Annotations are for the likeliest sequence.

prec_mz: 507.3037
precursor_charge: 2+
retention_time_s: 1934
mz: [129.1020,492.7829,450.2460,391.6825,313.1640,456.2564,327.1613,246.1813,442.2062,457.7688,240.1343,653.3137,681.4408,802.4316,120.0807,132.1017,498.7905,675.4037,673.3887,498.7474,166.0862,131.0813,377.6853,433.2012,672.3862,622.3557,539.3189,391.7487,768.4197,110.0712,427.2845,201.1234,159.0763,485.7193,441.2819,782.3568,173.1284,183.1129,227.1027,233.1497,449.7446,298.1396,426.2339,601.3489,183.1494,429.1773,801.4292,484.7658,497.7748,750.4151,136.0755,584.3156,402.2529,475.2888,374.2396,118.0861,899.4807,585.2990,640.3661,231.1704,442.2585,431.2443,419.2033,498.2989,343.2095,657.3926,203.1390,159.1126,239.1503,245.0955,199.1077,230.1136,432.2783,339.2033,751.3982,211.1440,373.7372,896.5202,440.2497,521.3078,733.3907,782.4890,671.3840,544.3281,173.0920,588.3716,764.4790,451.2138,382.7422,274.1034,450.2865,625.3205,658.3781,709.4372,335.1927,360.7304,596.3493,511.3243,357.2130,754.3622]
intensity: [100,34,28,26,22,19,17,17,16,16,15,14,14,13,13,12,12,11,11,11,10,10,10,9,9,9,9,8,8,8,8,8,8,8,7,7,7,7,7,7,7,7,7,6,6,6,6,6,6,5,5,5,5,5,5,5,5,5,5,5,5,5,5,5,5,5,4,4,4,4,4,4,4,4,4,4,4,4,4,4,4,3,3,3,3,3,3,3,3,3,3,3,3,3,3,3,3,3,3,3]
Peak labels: 118.0861 (y1 +V) | 246.1813 (y2 +K) | 374.2396 (y3 +Q) | 475.2888 (y4 +T) | 588.3716 (y5 +L) | 675.4037 (y6 +S) | 402.2529 (y7^2 +K) | 339.2033 (b3 +(-17.03)-QVK) | 426.2339 (b4 +S) | 539.3189 (b5 +L) | 640.3661 (b6 +T) | 768.4197 (b7 +Q) | 896.5202 (b8 +K) | 357.2130 (y3-NH3) | 657.3926 (y6-H2O) | 658.3781 (y6-NH3) | 521.3078 (b5-H2O) | 622.3557 (b6-H2O) | 750.4151 (b7-H2O) | 751.3982 (b7-NH3) | 440.2497 (b8-NH3^2) | 183.1129 (a2) | 511.3243 (a5) | 498.2989 (prec-H2O^2) | 498.7905 (prec-NH3^2)
Interpretation: (-17.03)-QVKSLTQKV
P(correct): 99%
Other contenders: n/a
Molecular formula: C45H80N12O14
Monoisotopic mass: 1012.5917 Da
Error: +1.1 ppm
Explained intensity: 18%
From protein: Neuroguidin (NGDN, Q8NEJ9)
Protein's organism: Homo sapiens
Precursor neutral mass: 1012.593 Da
Residues whose order the peaks leave open: Q1-V2

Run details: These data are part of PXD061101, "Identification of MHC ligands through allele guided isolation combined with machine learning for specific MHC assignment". This sample is of Homo sapiens origin. The sample: strain: LP-1; material: cell line MHC class I immunopeptides; extract: 35% acetonitrile C18 elution. There was no protease digestion in this experiment. Spectra from Q Exactive, fragmentation method HCD.